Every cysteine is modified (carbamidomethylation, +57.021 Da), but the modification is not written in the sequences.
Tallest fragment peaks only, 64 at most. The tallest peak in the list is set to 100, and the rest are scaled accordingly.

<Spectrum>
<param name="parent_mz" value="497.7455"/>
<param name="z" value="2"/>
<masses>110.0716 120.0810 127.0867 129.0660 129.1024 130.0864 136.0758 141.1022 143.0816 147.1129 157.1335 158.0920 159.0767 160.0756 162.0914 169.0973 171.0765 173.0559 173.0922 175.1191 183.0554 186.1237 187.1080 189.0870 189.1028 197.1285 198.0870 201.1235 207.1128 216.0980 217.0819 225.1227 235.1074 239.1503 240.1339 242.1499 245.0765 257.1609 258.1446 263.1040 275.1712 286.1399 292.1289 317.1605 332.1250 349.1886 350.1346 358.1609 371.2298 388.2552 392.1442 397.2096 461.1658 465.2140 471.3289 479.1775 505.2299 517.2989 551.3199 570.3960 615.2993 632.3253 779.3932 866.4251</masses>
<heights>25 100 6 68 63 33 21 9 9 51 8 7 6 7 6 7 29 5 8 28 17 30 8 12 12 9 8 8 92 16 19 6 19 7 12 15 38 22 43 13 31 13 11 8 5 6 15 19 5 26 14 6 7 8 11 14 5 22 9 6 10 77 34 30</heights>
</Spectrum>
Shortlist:
#1 GASFDELQK, probability 0.99
Elemental formula: C43H67N11O16 | Calculated monoisotopic mass: 993.4767 Da | Explained intensity: 71% | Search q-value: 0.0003 | Protein match: SFRICE_011761 (SFRICE_011761, A0A2H1V8Y4) | Measured neutral mass: 993.476 Da | Residues the ladder does not order: G1-A2
Labelled peaks: immonium F = 120.08, b2 = 129.07, y1-H2O = 129.10, y1-NH3 = 130.09, y1 = 147.11, AS internal = 159.08, b3-H2O = 198.09, SF-CO internal = 207.11, b3 = 216.10, DE-CO internal = 217.08, SF internal = 235.11, LQ internal = 242.15, DE internal = 245.08, y2-H2O = 257.16, y2-NH3 = 258.14, FD internal = 263.10, y2 = 275.17, SFD-H2O internal = 332.13, SFD internal = 350.13, DEL internal = 358.16, y3-NH3 = 371.23, y3 = 388.26, FDE internal = 392.14, SFDE internal = 479.18, FDEL internal = 505.23, y4 = 517.30, y5-NH3 = 615.30, y5 = 632.33, y6 = 779.39, y7 = 866.43

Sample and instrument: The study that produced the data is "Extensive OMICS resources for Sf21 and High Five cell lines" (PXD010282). The study's record names Spodoptera frugiperda and Trichoplusia ni. The sample: strain: Sf21; material: cells; extract: tryptic peptides, high pH reversed-phase prefractionated; method: MaxQuant Andromeda peak list, HCD FTMS. Protein cleavage by trypsin. The software merged each recognised isotope cluster into one peak at charge 1.